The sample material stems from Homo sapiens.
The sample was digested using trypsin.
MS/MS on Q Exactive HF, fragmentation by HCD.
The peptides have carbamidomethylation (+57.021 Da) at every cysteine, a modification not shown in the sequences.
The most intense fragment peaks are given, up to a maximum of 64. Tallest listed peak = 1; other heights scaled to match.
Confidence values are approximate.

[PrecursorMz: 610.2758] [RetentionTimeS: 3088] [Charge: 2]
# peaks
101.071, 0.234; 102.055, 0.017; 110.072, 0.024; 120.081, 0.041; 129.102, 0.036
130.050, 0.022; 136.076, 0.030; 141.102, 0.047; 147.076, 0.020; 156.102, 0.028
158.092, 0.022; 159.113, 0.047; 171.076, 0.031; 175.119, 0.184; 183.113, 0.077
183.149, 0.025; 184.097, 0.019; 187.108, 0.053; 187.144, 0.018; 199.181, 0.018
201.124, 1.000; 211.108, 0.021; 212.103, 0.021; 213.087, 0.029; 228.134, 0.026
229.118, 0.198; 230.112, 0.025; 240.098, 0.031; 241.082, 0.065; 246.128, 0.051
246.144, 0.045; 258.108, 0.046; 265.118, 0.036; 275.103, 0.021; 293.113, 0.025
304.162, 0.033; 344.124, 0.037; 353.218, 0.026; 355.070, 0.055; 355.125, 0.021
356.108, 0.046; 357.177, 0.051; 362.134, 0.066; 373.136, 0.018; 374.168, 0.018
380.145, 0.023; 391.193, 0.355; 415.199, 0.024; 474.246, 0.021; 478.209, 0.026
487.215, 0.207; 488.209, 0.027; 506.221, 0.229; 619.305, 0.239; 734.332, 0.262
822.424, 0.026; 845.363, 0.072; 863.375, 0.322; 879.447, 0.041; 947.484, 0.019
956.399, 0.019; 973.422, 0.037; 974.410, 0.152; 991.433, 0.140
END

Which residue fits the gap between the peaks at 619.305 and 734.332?
The gap equals 115.027 and corresponds to aspartate (D), which has a residue mass of 115.027.

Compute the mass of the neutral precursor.
A neutral mass of 1218.537 Da follows from (m/z − 1.00728) × 2.

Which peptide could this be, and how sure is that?
DLQEDLDSER (secure)

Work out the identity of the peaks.
201.124 = a2+ | 391.193 = y3+ | 863.375 = y7+ | 734.332 = y6+ | 619.305 = y5+ | 101.071 = imm(Q) | 506.221 = y4+ | 487.215 = y8-H2O++ | 229.118 = b2+ | 175.119 = y1+ | 974.410 = y8-NH3+ | 991.433 = y8+ | 845.363 = y7-H2O+ | 357.177 = b3+ | 258.108 = int QE | 973.422 = y8-H2O+ | 304.162 = y2+ | 240.098 = int QE-H2O | 488.209 = y4-H2O+ | 230.112 = int QE-CO | 158.092 = y1-NH3+ | 355.125 = int QED-H2O | 211.108 = b2-H2O+ | 374.168 = y3-NH3+ | 373.136 = int QED | 102.055 = imm(E)

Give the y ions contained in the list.
y1, y2, y3, y4, y5, y6, y7 and y8.